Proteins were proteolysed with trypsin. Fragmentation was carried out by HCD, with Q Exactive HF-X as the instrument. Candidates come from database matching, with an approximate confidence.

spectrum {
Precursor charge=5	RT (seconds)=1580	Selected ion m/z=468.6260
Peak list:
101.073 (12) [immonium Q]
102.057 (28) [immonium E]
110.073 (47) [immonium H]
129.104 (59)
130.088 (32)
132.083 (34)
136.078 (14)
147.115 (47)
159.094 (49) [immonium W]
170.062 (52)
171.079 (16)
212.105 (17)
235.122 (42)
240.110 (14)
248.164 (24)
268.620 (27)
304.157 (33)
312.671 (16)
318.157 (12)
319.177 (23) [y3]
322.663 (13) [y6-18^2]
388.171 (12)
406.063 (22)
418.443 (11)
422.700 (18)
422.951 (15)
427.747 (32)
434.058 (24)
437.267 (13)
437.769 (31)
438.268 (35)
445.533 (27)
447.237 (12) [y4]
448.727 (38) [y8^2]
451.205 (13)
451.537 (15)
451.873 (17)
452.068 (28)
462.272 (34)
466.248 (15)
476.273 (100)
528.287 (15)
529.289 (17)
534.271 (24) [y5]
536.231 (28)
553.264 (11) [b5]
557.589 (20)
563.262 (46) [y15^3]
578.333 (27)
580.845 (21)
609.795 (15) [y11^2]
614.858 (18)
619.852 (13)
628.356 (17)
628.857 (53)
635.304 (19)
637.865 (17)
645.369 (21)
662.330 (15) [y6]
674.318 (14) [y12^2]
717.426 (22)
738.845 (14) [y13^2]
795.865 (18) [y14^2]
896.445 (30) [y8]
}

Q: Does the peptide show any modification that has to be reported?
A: No.

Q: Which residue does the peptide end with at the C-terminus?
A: R = arginine.

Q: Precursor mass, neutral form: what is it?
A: 2338.094 Da [(m/z − 1.00728) × 5].

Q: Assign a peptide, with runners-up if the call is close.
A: WATHGVPNEENAHPHQSQSGR
Match confidence: very strong, 99%
Close rivals: none in contention

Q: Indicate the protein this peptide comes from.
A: Glutamine--fructose-6-phosphate aminotransferase [isomerizing] (glmS, A0A2X0QFP9, Brochothrix thermosphacta), residues 74 to 94.

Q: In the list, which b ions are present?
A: b5.

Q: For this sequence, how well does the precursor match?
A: Theoretical m/z 468.6190; mass error +14.9 ppm.